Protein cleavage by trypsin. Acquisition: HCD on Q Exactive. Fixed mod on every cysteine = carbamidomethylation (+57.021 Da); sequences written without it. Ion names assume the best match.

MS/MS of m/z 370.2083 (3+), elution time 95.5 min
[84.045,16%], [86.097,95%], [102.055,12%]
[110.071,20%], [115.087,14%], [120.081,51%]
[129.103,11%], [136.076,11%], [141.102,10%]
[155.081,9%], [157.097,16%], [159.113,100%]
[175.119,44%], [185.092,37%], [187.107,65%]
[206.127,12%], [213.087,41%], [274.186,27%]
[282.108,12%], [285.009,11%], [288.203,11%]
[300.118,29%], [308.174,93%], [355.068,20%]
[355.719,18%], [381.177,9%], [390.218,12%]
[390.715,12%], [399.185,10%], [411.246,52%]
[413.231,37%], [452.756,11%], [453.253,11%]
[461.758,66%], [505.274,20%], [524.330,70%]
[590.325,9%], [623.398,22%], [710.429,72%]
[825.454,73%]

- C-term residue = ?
  R (arginine).

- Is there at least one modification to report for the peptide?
  Negative.

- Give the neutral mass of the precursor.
  Computed: 1107.603 Da. Method: (m/z − 1.00728) × 3.

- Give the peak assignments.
  y1 +R (175.119), y2 +V (274.186), y3 +H (411.246), y3++ (206.127), y4 +L (524.330), y5 +V (623.398), y6 +S (710.429), y6++ (355.719), y7 +D (825.454), y7++ (413.231), y8++ +P (461.758), y8+++ (308.174), y9++ +S (505.274), b2 +VS (187.107), b4 +PD (399.185), y8-H2O++ (452.756), b4-H2O (381.177), a2 (159.113), SP-CO internal (157.097), SP internal (185.092), PD internal (213.087), SPD-H2O internal (282.108), SPD internal (300.118), immonium L/I (86.097), immonium H (110.071)

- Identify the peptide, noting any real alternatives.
  VSPDSVLHVR 99%